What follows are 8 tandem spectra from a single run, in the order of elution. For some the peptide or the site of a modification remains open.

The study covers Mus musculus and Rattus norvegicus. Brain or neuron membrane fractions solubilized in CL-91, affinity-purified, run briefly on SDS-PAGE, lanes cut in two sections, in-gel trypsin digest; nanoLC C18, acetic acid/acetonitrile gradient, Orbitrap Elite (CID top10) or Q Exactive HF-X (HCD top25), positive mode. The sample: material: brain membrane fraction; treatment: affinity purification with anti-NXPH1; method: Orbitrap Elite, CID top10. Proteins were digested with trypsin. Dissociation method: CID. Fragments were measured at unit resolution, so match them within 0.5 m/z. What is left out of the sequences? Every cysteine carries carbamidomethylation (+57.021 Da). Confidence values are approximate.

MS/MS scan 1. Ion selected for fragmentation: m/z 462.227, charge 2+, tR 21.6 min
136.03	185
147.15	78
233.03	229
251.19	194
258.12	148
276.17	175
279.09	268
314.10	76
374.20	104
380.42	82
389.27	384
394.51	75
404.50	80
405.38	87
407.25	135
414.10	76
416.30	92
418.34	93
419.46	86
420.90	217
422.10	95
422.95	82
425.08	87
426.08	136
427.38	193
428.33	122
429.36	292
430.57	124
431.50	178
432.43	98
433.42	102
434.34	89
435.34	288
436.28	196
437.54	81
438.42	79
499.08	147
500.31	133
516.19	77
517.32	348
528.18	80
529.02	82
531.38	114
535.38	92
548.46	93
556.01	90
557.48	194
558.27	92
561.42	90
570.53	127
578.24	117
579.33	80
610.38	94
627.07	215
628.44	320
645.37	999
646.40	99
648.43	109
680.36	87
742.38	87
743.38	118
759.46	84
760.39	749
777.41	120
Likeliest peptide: YN(+0.98)QQLEK
Posterior probability: 99%
Modifications: deamidation on N2
Chemical formula: C40H62N10O15
Bond coverage: 6 of 6
Protein: ERC protein 2 (Erc2, Q6PH08)
Organism: Mus musculus
Fragment assignments:
m/z 147.15: y1
m/z 276.17: y2
m/z 389.27: y3
m/z 517.32: y4
m/z 645.37: y5
m/z 760.39: y6
m/z 279.09: b2
m/z 407.25: b3
m/z 777.41: b6
m/z 258.12: y2-H2O
m/z 314.10: y5-H2O^2+
m/z 742.38: y6-H2O
m/z 743.38: y6-NH3
m/z 251.19: a2
m/z 646.40: y5 13C

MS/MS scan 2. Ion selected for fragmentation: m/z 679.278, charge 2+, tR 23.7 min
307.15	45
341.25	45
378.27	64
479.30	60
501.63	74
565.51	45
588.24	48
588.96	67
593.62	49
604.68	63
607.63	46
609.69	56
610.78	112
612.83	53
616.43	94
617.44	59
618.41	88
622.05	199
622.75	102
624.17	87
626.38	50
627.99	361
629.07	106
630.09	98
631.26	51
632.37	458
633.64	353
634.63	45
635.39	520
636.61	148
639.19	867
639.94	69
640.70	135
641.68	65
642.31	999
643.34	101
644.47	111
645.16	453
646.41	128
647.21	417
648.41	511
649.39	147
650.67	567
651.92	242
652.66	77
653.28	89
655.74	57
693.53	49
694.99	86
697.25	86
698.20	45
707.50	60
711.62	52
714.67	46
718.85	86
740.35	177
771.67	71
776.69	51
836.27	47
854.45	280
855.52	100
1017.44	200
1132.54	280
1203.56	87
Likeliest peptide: GPAN(+0.98)YNTCTACK
Posterior probability: 99%
Modifications: deamidation on N4
Chemical formula: C54H84N16O21S2
Bond coverage: 10 of 11
Fragment assignments:
m/z 307.15: y2
m/z 378.27: y3
m/z 479.30: y4
m/z 639.19: y5
m/z 740.35: y6
m/z 854.45: y7
m/z 1017.44: y8
m/z 1132.54: y9
m/z 1203.56: y10
m/z 650.67: y11^2+
m/z 341.25: b4
m/z 618.41: b6
m/z 836.27: y7-H2O
m/z 855.52: y7 13C

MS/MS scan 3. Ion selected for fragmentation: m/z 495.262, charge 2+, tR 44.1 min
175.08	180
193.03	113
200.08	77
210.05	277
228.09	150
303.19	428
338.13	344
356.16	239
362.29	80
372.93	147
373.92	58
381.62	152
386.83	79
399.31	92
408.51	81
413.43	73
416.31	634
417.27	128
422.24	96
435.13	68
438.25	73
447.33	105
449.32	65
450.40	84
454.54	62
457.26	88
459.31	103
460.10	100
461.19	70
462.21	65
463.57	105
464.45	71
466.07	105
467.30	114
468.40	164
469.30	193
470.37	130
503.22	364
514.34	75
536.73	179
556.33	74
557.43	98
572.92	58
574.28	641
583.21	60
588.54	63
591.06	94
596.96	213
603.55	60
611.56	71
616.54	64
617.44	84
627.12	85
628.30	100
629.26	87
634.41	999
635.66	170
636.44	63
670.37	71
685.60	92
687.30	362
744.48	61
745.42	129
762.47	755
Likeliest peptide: (+27.99)-QAQFALQR
Posterior probability: 90%
Modifications: formylation on the N-terminus
Chemical formula: C43H68N14O13
Bond coverage: 6 of 7
Fragment assignments:
m/z 175.08: y1
m/z 303.19: y2
m/z 416.31: y3
m/z 634.41: y5
m/z 762.47: y6
m/z 228.09: b2
m/z 356.16: b3
m/z 503.22: b4
m/z 574.28: b5
m/z 687.30: b6
m/z 744.48: y6-H2O
m/z 745.42: y6-NH3
m/z 210.05: b2-H2O
m/z 338.13: b3-H2O
m/z 556.33: b5-H2O
m/z 670.37: b6-NH3
m/z 200.08: a2

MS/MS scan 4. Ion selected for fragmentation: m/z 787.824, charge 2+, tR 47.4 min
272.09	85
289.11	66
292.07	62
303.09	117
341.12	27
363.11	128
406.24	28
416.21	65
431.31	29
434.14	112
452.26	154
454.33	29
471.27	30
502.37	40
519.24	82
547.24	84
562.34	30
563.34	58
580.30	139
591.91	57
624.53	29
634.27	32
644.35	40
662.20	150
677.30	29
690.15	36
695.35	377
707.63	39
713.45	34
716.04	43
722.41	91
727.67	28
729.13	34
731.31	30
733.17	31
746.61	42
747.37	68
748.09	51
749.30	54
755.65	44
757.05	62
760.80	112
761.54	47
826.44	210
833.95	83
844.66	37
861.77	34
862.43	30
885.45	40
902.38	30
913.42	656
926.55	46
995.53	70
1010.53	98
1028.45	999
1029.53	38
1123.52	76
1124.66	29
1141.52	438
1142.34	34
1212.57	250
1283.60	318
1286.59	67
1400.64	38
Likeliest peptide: MCAALN(+0.98)SMDQYGGR
Posterior probability: 99%
Modifications: deamidation on N6
Chemical formula: C62H99N19O23S3
Bond coverage: 12 of 13
Fragment assignments:
m/z 289.11: y3
m/z 452.26: y4
m/z 580.30: y5
m/z 695.35: y6
m/z 826.44: y7
m/z 913.42: y8
m/z 1028.45: y9
m/z 1141.52: y10
m/z 1212.57: y11
m/z 1283.60: y12
m/z 722.41: y13^2+
m/z 292.07: b2
m/z 363.11: b3
m/z 434.14: b4
m/z 547.24: b5
m/z 662.20: b6
m/z 749.30: b7
m/z 995.53: b9
m/z 1286.59: b11
m/z 1400.64: b13
m/z 272.09: y3-NH3
m/z 563.34: y5-NH3
m/z 677.30: y6-H2O
m/z 416.21: b4-H2O
m/z 644.35: b6-H2O
m/z 731.31: b7-H2O
m/z 862.43: b8-H2O
m/z 406.24: a4
m/z 519.24: a5
m/z 634.27: a6
m/z 1029.53: y9 13C
m/z 1142.34: y10 13C

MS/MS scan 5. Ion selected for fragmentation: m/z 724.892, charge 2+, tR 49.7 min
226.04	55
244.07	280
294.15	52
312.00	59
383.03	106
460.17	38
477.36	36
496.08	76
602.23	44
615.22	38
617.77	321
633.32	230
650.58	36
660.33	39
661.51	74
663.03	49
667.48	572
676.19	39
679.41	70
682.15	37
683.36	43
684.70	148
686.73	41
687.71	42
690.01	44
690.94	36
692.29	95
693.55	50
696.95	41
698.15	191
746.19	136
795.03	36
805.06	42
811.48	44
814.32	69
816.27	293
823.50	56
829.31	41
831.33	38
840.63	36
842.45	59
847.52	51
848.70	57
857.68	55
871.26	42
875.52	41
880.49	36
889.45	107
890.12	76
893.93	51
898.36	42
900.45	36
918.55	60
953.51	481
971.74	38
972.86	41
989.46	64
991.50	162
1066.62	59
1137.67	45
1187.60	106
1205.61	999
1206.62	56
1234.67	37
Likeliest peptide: (+27.99)-VSPAIHITAATDPK
Posterior probability: 85%
Modifications: formylation on the N-terminus
Chemical formula: C64H105N17O21
Bond coverage: 10 of 13
Fragment assignments:
m/z 244.07: y2
m/z 460.17: y4
m/z 602.23: y6
m/z 816.27: y8
m/z 953.51: y9
m/z 1066.62: y10
m/z 1137.67: y11
m/z 1234.67: y12
m/z 617.77: y12^2+
m/z 312.00: b3
m/z 383.03: b4
m/z 496.08: b5
m/z 633.32: b6
m/z 746.19: b7
m/z 847.52: b8
m/z 918.55: b9
m/z 989.46: b10
m/z 1205.61: b12
m/z 226.04: y2-H2O
m/z 294.15: b3-H2O
m/z 615.22: b6-H2O
m/z 829.31: b8-H2O
m/z 900.45: b9-H2O
m/z 1187.60: b12-H2O
m/z 1206.62: b12 13C

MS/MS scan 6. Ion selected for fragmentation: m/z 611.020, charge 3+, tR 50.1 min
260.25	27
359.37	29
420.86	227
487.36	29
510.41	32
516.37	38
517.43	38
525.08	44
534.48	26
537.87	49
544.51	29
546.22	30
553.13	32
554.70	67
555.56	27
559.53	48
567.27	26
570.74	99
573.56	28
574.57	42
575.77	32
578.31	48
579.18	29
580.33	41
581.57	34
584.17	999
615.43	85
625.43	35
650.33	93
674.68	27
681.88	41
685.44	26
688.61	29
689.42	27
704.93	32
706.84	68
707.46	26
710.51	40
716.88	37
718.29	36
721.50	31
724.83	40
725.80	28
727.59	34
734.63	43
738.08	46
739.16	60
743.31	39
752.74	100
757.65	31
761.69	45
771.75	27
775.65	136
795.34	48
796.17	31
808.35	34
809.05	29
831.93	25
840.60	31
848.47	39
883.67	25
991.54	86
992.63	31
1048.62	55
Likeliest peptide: PAIHITAATDPKVEIVR
Posterior probability: 99%
Modifications: none
Chemical formula: C82H139N23O24
Bond coverage: 4 of 16
Fragment assignments:
m/z 516.37: y4
m/z 615.43: y5
m/z 840.60: y7
m/z 420.86: y7^2+
m/z 650.33: y12^2+
m/z 991.54: b10
m/z 775.65: y14^2+ or b8
m/z 992.63: b10 13C

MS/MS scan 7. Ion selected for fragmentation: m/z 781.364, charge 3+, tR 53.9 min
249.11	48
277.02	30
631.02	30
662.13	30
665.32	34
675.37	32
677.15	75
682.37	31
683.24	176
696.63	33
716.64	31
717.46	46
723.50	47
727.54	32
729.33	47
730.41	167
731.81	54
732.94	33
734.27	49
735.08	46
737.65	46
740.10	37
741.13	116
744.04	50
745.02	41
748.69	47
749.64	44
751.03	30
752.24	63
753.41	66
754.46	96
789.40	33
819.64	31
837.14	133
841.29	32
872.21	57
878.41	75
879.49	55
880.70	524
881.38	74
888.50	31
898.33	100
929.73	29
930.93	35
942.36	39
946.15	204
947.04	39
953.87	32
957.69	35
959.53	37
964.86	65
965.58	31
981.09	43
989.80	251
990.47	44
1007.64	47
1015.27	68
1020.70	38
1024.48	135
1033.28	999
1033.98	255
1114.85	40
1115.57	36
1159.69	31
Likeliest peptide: LYSSMSDTNLAEAGLNYHAQ(+0.98)R
Posterior probability: 50%
Other possibilities: LYSSMSDTNLAEAGLN(+0.98)YHAQR (35%)
Fragment assignments, assuming the first:
m/z 675.37: y5
m/z 789.40: y6
m/z 959.53: y8
m/z 1159.69: y10
m/z 729.33: y13^2+
m/z 837.14: y15^2+
m/z 880.70: y16^2+
m/z 946.15: y17^2+
m/z 989.80: y18^2+
m/z 1033.28: y19^2+
m/z 277.02: b2
m/z 1024.48: y19-H2O^2+
m/z 683.24: b13-H2O^2+
m/z 249.11: a2

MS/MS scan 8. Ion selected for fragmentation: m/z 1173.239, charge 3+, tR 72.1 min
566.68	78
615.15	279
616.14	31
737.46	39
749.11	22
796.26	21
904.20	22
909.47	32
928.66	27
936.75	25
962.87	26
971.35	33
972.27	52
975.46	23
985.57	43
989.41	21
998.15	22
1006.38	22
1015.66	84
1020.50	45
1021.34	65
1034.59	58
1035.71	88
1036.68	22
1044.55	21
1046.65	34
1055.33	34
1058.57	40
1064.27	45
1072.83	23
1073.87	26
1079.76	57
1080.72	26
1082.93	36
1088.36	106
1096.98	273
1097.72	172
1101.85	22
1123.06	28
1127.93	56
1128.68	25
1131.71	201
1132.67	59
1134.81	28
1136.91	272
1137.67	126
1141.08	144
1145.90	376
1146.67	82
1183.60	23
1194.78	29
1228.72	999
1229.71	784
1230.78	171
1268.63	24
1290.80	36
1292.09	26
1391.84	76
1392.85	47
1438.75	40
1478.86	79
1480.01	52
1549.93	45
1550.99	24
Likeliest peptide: ISKFS(+79.97)PIEEAKDVESDLASYPPPTVSSSLTSR
Posterior probability: 60%
Other possibilities: IS(+79.97)KFSPIEEAKDVESDLASYPPPTVSSSLTSR (15%)
Fragment assignments, assuming the first:
m/z 737.46: y7
m/z 1034.59: y10
m/z 1131.71: y11
m/z 1228.72: y12
m/z 615.15: y12^2+
m/z 1391.84: y13
m/z 1478.86: y14
m/z 1549.93: y15
m/z 1268.63: y24^2+
m/z 928.66: b16^2+
m/z 1145.90: b20^2+
m/z 1096.98: b20-H3PO4^2+
m/z 1136.91: b20-H2O^2+
m/z 1132.67: y11 13C
m/z 1229.71: y12 13C
m/z 1392.85: y13 13C
m/z 1480.01: y14 13C
m/z 1550.99: y15 13C